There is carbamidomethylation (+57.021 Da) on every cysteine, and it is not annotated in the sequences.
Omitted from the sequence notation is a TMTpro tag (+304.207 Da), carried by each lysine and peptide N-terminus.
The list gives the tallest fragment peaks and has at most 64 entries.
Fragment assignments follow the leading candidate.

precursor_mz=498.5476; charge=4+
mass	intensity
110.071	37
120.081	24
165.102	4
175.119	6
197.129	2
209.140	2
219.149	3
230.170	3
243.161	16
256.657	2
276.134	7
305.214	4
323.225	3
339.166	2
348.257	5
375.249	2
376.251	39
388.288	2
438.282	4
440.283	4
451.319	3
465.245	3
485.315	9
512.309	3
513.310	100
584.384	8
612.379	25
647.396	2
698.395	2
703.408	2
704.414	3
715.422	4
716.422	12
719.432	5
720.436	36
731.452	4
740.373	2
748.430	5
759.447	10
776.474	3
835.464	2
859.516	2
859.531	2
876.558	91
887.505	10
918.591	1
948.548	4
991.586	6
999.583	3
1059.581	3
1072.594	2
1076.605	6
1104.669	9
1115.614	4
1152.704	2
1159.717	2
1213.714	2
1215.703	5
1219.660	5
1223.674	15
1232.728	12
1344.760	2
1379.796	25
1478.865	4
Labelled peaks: {"175.119": "y1 +R", "876.558": "y5", "991.586": "y6 +D", "1104.669": "y7 +I", "1232.728": "y8 +Q", "1379.796": "y9 +F", "1478.865": "y10 +V", "376.251": "b1 +A", "513.310": "b2 +H", "612.379": "b3 +V", "759.447": "b4 +F", "887.505": "b5 +Q", "1115.614": "b7 +ID", "859.531": "y5-NH3", "1215.703": "y8-NH3", "348.257": "a1", "485.315": "a2", "584.384": "a3", "731.452": "a4", "859.516": "a5", "276.134": "internal FQ", "110.071": "Imm-H", "120.081": "Imm-F", "305.214": "whole tag"}
Peptide call: AHVFQIDPATKR
Est. probability: 99%
Mass error: +0.2 ppm
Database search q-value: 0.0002
Observed mass: 1990.161 Da
Order not fixed by the main ion series: P8-K11

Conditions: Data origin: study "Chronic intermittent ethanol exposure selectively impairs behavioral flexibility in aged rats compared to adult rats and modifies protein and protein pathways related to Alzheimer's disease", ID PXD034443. Organism: Rattus norvegicus. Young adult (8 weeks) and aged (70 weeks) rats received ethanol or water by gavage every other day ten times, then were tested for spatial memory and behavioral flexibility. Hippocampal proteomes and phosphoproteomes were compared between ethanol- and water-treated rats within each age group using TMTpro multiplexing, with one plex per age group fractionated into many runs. Sample details: material: hippocampus; time: young adult (8 weeks old at start); tmt mix: ethanol gavage and water gavage rats; fraction: 14. Proteins were digested with trypsin. Instrument used: Q Exactive HF.